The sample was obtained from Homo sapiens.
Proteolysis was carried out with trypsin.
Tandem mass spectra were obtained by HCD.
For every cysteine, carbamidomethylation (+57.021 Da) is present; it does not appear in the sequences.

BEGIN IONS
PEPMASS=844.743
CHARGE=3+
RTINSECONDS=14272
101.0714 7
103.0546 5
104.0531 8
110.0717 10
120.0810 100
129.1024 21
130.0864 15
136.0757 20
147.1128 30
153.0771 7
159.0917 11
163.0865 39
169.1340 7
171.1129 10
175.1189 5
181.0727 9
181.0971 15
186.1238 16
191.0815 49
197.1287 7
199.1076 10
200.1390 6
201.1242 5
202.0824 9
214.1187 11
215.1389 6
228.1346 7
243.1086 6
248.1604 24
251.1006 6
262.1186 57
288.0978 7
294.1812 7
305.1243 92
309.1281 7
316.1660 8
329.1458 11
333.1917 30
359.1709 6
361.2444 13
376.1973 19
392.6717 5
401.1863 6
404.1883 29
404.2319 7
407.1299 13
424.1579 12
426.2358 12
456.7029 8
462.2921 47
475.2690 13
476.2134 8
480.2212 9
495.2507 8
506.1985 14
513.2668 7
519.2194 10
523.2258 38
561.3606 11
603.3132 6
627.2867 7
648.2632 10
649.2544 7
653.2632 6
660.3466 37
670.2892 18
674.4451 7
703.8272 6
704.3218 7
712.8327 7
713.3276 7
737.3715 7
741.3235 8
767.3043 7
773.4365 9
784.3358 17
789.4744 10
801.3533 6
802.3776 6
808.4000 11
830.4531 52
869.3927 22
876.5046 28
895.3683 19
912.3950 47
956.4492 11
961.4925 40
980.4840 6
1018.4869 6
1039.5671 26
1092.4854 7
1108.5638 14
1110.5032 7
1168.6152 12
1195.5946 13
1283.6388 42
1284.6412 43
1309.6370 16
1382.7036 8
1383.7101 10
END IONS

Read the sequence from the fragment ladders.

The precursor sits at m/z 844.743 with charge 3+, so the neutral mass is 2531.207 Da.

The y-ion series, read from the C-terminus, with a start of 19.018 (water plus a proton):
y1 147.1128: +128.0950 = K
y2 333.1917: +186.0789 = W
y3 404.2319: +71.0402 = A
y4 475.2690: +71.0371 = A
y6 660.3466: +185.0776 = a gap that fits A + N, or G + Q (order open)
y7 773.4365: +113.0899 = L/I
y8 830.4531: +57.0166 = G
y9 961.4925: +131.0394 = M
y10 1108.5638: +147.0713 = F
y11 1195.5946: +87.0308 = S
y12 1309.6370: +114.0424 = N
Taking the last y ion from MH+ leaves 1222.58 = a gap (residues unknown)

b fragments, read from the N-terminus, starting with one proton (1.007):
b1 181.0727: +180.0654 = H with the terminal +43.01
b2 309.1281: +128.0554 = Q
b3 424.1579: +115.0298 = D
b4 523.2258: +99.0679 = V
b5 670.2892: +147.0634 = F
b6 784.3358: +114.0466 = N
b7 912.3950: +128.0592 = Q
b9 1110.5032: +198.1082 = a gap that fits P + T (order open)

Given the precursor mass, the b ion at 1110.5032 and the y ion at 1309.6370 break bonds that are 113.08 apart: L/I

Sequence with mass gaps: [Carbamyl]-HQDVFNQ{198.1082}LNSFMGL{185.0776}AAWK. Mass does not tell L from I, so L stands for either.

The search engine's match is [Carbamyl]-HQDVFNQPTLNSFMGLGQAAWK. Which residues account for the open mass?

PT weighs 198.100, for the gap of 198.1082.
GQ weighs 185.080, for the gap of 185.0776.
The peptide's calculated mass is 2531.202 Da.

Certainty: 99%
Peak annotations: 101.0714 = imm(Q) | 104.0531 = imm(M) | 110.0717 = imm(H) | 120.0810 = imm(F) | 129.1024 = y1-18 | 130.0864 = y1-17 | 147.1128 = y1 | 153.0771 = a1 | 159.0917 = imm(W) | 171.1129 = int(GL) | 181.0727 = b1 | 181.0971 = int(PT-18) | 197.1287 = int(TL-18) | 199.1076 = int(PT) | 200.1390 = int(LN-28) | 202.0824 = int(NS) | 215.1389 = int(TL) | 228.1346 = int(LN) | 243.1086 = int(NQ) | 262.1186 = b4^2 | 309.1281 = b2 | 316.1660 = y2-17 | 333.1917 = y2 | 392.6717 = b6^2 | 404.2319 = y3 | 407.1299 = b3-17 | 424.1579 = b3 | 426.2358 = int(PTLN) | 456.7029 = b7^2 | 475.2690 = y4 | 476.2134 = int(DVFN) | 506.1985 = b4-17 | 513.2668 = int(PTLNS) | 523.2258 = b4 | 653.2632 = b5-17 | 660.3466 = y6 | 670.2892 = b5 | 703.8272 = b12-18^2 | 704.3218 = b12-17^2 | 712.8327 = b12^2 | 767.3043 = b6-17 | 773.4365 = y7 | 784.3358 = b6 | 830.4531 = y8 | 895.3683 = b7-17 | 912.3950 = b7 | 956.4492 = b17-18^2 | 961.4925 = y9 | 1092.4854 = b9-18 | 1108.5638 = y10 | 1110.5032 = b9 | 1195.5946 = y11 | 1309.6370 = y12